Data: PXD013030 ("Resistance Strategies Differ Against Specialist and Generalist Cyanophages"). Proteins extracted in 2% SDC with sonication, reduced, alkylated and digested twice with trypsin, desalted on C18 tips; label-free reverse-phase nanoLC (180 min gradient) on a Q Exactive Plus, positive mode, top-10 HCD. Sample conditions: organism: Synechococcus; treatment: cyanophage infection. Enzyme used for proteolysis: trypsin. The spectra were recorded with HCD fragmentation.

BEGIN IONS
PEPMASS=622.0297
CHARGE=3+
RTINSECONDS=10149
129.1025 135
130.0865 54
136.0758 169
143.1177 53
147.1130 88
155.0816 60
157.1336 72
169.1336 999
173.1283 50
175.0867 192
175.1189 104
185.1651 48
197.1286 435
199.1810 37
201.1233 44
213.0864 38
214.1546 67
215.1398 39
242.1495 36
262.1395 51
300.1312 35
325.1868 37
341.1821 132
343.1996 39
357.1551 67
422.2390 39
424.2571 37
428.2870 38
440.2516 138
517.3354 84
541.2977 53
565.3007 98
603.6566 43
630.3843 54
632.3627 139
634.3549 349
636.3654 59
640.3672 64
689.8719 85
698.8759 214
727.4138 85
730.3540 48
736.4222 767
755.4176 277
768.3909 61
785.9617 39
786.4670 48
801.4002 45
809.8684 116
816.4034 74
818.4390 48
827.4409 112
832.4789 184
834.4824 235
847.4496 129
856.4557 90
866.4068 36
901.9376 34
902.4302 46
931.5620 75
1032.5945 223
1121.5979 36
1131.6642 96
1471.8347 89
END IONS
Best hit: PVPVPDKVTVSLDGLTVK - 99%
Chemical formula: C85H146N20O26
Theoretical neutral mass: 1863.0717 Da
Mass error: -2.4 ppm
Intensity explained: 53%
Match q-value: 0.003
Order taken from the database: P1-V2, P5-D6, V8-L12, G14-V17
Interpreted peaks: 169.13 [a2], 736.42 [y14²⁺], 197.13 [b2], 834.48 [y16²⁺], 632.36 [y6], 440.25 [int VPDK], 129.10 [y1-H2O], 341.18 [int PDK], 1131.66 [y11], 1471.83 [y14], 147.11 [y1], 727.41 [y14-H2O²⁺], 517.34 [y5], 640.37 [int PDKVTV], 130.09 [y1-NH3], 630.38 [y12²⁺], 541.30 [int PDKVT], 173.13 [int VT-CO], 786.47 [y15²⁺+i], 201.12 [int VT], 343.20 [int DKV], 785.96 [y15²⁺], 215.14 [int LT], 213.09 [int PD], 428.29 [int KVTV]